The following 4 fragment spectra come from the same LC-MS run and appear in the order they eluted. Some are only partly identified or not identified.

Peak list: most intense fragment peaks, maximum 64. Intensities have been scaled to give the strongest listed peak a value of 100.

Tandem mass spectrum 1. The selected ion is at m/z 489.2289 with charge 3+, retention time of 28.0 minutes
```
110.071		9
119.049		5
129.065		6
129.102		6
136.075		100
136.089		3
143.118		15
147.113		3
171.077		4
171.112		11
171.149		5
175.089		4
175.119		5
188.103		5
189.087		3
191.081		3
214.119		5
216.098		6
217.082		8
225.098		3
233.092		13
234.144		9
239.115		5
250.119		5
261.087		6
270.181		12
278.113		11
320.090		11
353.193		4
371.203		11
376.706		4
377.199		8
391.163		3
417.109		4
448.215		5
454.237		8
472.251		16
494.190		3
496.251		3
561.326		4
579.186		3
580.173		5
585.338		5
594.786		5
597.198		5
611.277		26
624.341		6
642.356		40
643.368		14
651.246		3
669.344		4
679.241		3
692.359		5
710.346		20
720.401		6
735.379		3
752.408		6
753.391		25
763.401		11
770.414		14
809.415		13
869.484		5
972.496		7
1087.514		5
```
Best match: YNTDCVQGLTHSK
Conf.: 0.99
Peak identities: {"immonium H": 110.071, "y1-H2O": 129.102, "immonium Y": 136.075, "int(GL-CO)": 143.118, "y1": 147.113, "int(GL)": 171.112, "int(NT-CO)": 188.103, "int(TD-CO)": 189.087, "int(NT)": 216.098, "int(TD)": 217.082, "int(HS)": 225.098, "y2": 234.144, "int(TH)": 239.115, "a2": 250.119, "b2-NH3": 261.087, "b2": 278.113, "int(TDC)": 320.090, "y3-H2O": 353.193, "y3": 371.203, "y7-H2O(2+)": 376.706, "y7-NH3(2+)": 377.199, "y4-H2O": 454.237, "y4": 472.251, "b4": 494.190, "b5-H2O": 579.186, "b5-NH3": 580.173, "y5": 585.338, "y11(2+)": 594.786, "b5": 597.198, "y6-H2O": 624.341, "y6": 642.356, "b6-NH3": 679.241, "y7-H2O": 752.408, "y7-NH3": 753.391, "y7": 770.414, "y8": 869.484, "y9": 972.496, "y10": 1087.514}

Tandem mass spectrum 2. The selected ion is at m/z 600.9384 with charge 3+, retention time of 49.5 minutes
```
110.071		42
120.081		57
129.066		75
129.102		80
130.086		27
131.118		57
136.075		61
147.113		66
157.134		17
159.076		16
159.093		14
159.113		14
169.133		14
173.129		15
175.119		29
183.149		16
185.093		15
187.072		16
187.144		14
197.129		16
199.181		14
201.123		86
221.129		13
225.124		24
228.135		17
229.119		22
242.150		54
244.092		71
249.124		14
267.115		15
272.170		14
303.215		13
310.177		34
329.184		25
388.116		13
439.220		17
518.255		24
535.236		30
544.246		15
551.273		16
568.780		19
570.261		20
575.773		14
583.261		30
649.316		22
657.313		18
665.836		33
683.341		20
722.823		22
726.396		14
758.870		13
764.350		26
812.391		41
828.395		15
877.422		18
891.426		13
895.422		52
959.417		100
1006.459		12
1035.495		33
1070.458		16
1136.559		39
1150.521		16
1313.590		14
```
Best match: GADIMYTGT[+27.9949]VDC[+57.0215]WRK
Conf.: 0.40
Could also be: GADIMYT[+27.9949]GTVDC[+57.0215]WRK 0.40
The site of the modification is ambiguous.
Peak identities for the leading candidate: {"b2": 129.066, "y1-H2O": 129.102, "y1-NH3": 130.086, "immonium Y": 136.075, "y1": 147.113, "immonium W": 159.093, "b3": 244.092, "y2": 303.215, "y9(2+)": 575.773, "y4": 649.316, "y10(2+)": 657.313, "y11(2+)": 722.823, "y5": 764.350, "y9": 1150.521, "y10": 1313.590}

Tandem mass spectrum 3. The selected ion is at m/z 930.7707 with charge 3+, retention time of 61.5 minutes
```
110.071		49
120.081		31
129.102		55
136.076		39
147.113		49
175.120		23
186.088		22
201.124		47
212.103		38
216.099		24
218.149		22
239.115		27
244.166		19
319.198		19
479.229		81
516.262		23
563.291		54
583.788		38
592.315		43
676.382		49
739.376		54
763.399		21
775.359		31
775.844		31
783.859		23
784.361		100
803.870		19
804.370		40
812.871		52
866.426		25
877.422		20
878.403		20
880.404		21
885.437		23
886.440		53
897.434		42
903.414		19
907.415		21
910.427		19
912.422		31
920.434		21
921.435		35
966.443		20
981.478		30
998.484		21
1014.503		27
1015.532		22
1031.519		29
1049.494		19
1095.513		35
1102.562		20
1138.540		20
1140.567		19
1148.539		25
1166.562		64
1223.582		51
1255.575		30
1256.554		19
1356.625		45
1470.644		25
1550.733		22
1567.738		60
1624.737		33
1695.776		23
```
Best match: HTGPGILSM[+15.9949]ANAGPNTN[-17.0265]GSQFFIC[+57.0215]TAK
Conf.: 0.65
Peak identities: {"immonium H": 110.071, "immonium F": 120.081, "y1-H2O": 129.102, "y1": 147.113, "int(AN)": 186.088, "y2-NH3": 201.124, "int(PN)": 212.103, "int(NT)": 216.099, "y2": 218.149, "b2": 239.115, "y3": 319.198, "y4": 479.229, "b6": 563.291, "b12(2+)": 583.788, "y5": 592.315, "b7": 676.382, "y6": 739.376, "b8": 763.399, "y14-H2O(2+)": 775.359, "y14-NH3(2+)": 775.844, "y14(2+)": 784.361, "y15-H2O(2+)": 803.870, "y15-NH3(2+)": 804.370, "y15(2+)": 812.871, "b19-NH3(2+)": 880.404, "y7": 886.440, "b10": 981.478, "y8": 1014.503, "b11-CH4SO": 1031.519, "b11": 1095.513, "b12-CH4SO": 1102.562, "y10-H2O": 1140.567, "b12-H2O": 1148.539, "b12": 1166.562, "b13": 1223.582, "y11": 1255.575, "y12": 1356.625, "y13": 1470.644, "y14": 1567.738, "y15": 1624.737, "y16": 1695.776}

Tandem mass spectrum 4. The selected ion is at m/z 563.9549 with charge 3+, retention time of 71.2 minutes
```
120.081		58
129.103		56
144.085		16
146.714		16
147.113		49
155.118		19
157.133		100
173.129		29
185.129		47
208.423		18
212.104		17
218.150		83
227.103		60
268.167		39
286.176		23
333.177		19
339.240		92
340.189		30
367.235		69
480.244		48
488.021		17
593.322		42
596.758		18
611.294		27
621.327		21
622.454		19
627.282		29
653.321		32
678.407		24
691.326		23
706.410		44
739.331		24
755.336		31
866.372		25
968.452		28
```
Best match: ALTVPE[-18.0106]LTQQM[+15.9949]FDAK
Conf.: 0.50
Could also be: ALTVPELT[-18.0106]QQM[+15.9949]FDAK 0.35
The site of the modification is ambiguous.
Peak identities for the leading candidate: {"immonium F": 120.081, "y1-H2O": 129.103, "y1": 147.113, "a2": 157.133, "b2": 185.129, "y2": 218.150, "b3-H2O": 268.167, "b3": 286.176, "y3": 333.177, "b4-H2O": 367.235, "y4": 480.244, "b6": 593.322, "y5": 627.282, "y11(2+)": 653.321, "b7": 706.410, "y6": 755.336, "y7-NH3": 866.372}

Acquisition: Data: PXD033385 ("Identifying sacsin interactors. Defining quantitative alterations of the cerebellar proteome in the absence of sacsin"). The study covers Homo sapiens and Mus musculus. Conditions of this sample: strain: C57BL/6; material: cerebellum; genotype: wild type; extract: whole tissue lysate (8 M urea); method: Orbitrap Exploris 480. The peptides result from digestion with trypsin. Fragment ions were generated by HCD.